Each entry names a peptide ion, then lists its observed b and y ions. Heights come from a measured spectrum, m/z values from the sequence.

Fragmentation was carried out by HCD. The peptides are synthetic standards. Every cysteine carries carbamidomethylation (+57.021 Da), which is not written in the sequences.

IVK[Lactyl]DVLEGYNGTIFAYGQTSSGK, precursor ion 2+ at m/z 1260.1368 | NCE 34
```text
147.113 | 12 = y1
213.160 | 24 = b2
291.166 | 12 = y3
378.198 | 30 = y4
413.276 | 33 = b3
479.246 | 35 = y5
528.303 | 73 = b4
627.371 | 37 = b5
664.326 | 100 = y7
740.455 | 13 = b6
827.389 | 94 = y8
898.427 | 60 = y9
1045.495 | 56 = y10
1158.573 | 32 = b21^2
1158.579 | 32 = y11
1260.647 | 47 = b11
1316.648 | 32 = y13
1430.691 | 22 = y14
1650.776 | 27 = y16
```

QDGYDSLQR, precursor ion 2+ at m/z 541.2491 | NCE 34
```text
175.119 | 40 = y1
244.093 | 9 = b2
301.114 | 4 = b3
303.178 | 28 = y2
391.196 | 1 = y6^2
416.262 | 15 = y3
464.178 | 1 = b4
503.294 | 80 = y4
618.321 | 100 = y5
781.384 | 14 = y6
838.405 | 59 = y7
907.379 | 1 = b8
953.432 | 26 = y8
```

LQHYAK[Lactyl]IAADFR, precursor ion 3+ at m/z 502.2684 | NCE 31
```text
175.119 | 41 = y1
242.150 | 3 = b2
254.629 | 2 = y4^2
290.148 | 5 = y5^2
322.187 | 100 = y2
379.209 | 13 = b3
407.216 | 19 = b6^2
437.214 | 14 = y3
463.758 | 4 = b7^2
482.267 | 2 = y8^2
499.277 | 2 = b8^2
508.251 | 23 = y4
542.272 | 11 = b4
579.289 | 67 = y5
613.309 | 23 = b5
692.373 | 22 = y6
813.425 | 23 = b6
892.489 | 1 = y7
926.509 | 1 = b7
963.526 | 2 = y8
997.547 | 1 = b8
1126.589 | 1 = y9
```

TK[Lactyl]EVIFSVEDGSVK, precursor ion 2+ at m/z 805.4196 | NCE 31
```text
147.113 | 10 = y1
246.181 | 3 = y2
302.171 | 98 = b2
333.213 | 2 = y3
367.190 | 6 = y7^2
390.235 | 35 = y4
431.214 | 100 = b3
439.237 | 2 = b7^2
505.262 | 18 = y5
530.282 | 33 = b4
553.292 | 2 = b9^2
634.304 | 14 = y6
643.366 | 10 = b5
733.373 | 11 = y7
790.435 | 1 = b6
820.405 | 33 = y8
877.467 | 2 = b7
967.473 | 62 = y9
976.535 | 1 = b8
1080.557 | 47 = y10
1179.626 | 27 = y11
1277.626 | 1 = b11
1308.668 | 38 = y12
1508.784 | 1 = y13
```

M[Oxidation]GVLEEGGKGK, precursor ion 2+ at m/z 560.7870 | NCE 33
```text
147.113 | 3 = y1
304.133 | 30 = b3
409.224 | 1 = y8^2
417.217 | 4 = b4
446.272 | 17 = y5
575.315 | 35 = y6
704.357 | 100 = y7
817.441 | 60 = y8
```

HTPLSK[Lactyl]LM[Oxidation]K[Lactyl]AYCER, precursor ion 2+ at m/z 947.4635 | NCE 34
```text
175.119 | 42 = y1
239.114 | 100 = b2
304.162 | 3 = y2
```

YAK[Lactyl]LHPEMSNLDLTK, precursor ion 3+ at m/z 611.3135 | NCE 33
```text
147.113 | 100 = y1
235.108 | 31 = b2
248.160 | 39 = y2
361.245 | 26 = y3
435.224 | 28 = b3
476.271 | 11 = y4
574.287 | 19 = y10^2
642.816 | 16 = y11^2
685.367 | 15 = b5
699.358 | 7 = y12^2
703.398 | 13 = y6
790.430 | 29 = y7
799.416 | 40 = y13^2
834.935 | 50 = y14^2
843.414 | 7 = b14^2
921.471 | 25 = y8
1050.514 | 73 = y9
1129.535 | 12 = b9
1147.566 | 91 = y10
1284.625 | 10 = y11
```

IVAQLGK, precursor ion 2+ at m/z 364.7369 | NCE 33
```text
147.113 | 21 = y1
204.134 | 100 = y2
213.160 | 32 = b2
284.197 | 1 = b3
317.218 | 61 = y3
615.382 | 76 = y6
```

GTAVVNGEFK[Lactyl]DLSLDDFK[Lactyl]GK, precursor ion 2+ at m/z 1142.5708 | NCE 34
```text
147.113 | 31 = y1
159.076 | 8 = b2
204.134 | 40 = y2
230.114 | 56 = b3
329.182 | 100 = b4
404.250 | 73 = y3
428.250 | 8 = b5
551.319 | 53 = y4
666.346 | 45 = y5
781.373 | 51 = y6
894.457 | 40 = y7
981.489 | 85 = y8
1094.573 | 49 = y9
1209.600 | 61 = y10
1409.716 | 41 = y11
1556.784 | 36 = y12
1742.848 | 17 = y14
1856.891 | 14 = y15
1955.960 | 13 = y16
```

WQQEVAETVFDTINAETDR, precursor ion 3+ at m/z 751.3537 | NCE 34
```text
175.119 | 77 = y1
290.146 | 6 = y2
315.145 | 18 = b2
391.194 | 19 = y3
443.204 | 8 = b3
520.236 | 22 = y4
572.246 | 22 = b4
591.273 | 26 = y5
591.275 | 26 = y10^2
671.315 | 22 = b5
705.316 | 100 = y6
742.352 | 14 = b6
818.400 | 33 = y7
871.394 | 10 = b7
919.448 | 54 = y8
972.442 | 12 = b8
1034.475 | 61 = y9
1181.543 | 78 = y10
1280.612 | 6 = y11
```

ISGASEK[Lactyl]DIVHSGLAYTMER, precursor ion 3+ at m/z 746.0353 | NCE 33
```text
175.119 | 21 = y1
201.123 | 38 = b2
258.145 | 15 = b3
304.162 | 4 = y2
329.182 | 7 = b4
416.214 | 2 = b5
435.202 | 6 = y3
536.250 | 16 = y4
545.257 | 5 = b6
582.777 | 20 = y10^2
605.309 | 2 = b11^2
632.311 | 6 = y11^2
688.853 | 5 = y12^2
699.313 | 18 = y5
745.373 | 2 = b7
746.367 | 15 = y13^2
770.350 | 26 = y6
846.425 | 32 = y14^2
860.400 | 9 = b8
883.434 | 7 = y7
910.946 | 15 = y15^2
940.456 | 40 = y8
954.462 | 38 = y16^2
989.981 | 8 = y17^2
1018.491 | 35 = y18^2
1027.488 | 75 = y9
1062.007 | 55 = y19^2
1164.547 | 100 = y10
1209.611 | 5 = b11
1263.615 | 50 = y11
1353.664 | 3 = b13
1376.699 | 12 = y12
1491.726 | 16 = y13
1691.842 | 4 = y14
```

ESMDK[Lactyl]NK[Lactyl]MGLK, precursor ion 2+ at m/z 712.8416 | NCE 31
```text
147.113 | 100 = y1
217.082 | 28 = b2
260.197 | 10 = y2
317.218 | 70 = y3
348.122 | 2 = b3
448.259 | 59 = y4
481.771 | 3 = y7^2
539.284 | 1 = y8^2
604.804 | 13 = y9^2
648.320 | 12 = y10^2
648.375 | 35 = y5
663.265 | 7 = b5
762.418 | 82 = y6
777.308 | 2 = b6
962.534 | 74 = y7
1077.561 | 80 = y8
1208.601 | 22 = y9
1295.633 | 3 = y10
```

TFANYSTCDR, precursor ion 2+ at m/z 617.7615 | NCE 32
```text
175.119 | 52 = y1
249.123 | 85 = b2
290.146 | 4 = y2
320.160 | 28 = b3
434.203 | 10 = b4
450.177 | 8 = y3
551.224 | 35 = y4
567.238 | 5 = y9^2
597.267 | 9 = b5
638.256 | 82 = y5
801.320 | 48 = y6
915.362 | 68 = y7
986.400 | 100 = y8
1133.468 | 2 = y9
```